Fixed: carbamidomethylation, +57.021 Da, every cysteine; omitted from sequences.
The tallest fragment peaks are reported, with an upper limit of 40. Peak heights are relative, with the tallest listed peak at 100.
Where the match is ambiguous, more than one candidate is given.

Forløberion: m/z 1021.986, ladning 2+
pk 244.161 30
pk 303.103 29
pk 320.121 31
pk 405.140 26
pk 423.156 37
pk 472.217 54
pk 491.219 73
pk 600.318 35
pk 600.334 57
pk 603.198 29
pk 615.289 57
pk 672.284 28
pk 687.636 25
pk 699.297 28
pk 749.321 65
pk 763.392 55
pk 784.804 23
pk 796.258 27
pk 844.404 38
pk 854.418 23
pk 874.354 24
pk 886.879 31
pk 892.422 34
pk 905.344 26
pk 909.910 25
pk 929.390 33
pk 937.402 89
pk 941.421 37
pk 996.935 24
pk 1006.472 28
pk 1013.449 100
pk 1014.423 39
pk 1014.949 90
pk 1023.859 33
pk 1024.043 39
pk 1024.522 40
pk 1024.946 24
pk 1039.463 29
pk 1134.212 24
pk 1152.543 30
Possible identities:
* FGMTPSKGVLFYGPPGCGK[Carbamyl], probability 0.30
Matched peaks: {"854.42": "y16++"}

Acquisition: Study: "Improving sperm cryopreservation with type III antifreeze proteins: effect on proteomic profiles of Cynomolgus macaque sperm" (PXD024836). Recorded for this sample: organism: Macaca fascicularis; material: sperm. The digest was prepared with trypsin. Acquisition instrument: timsTOF Pro.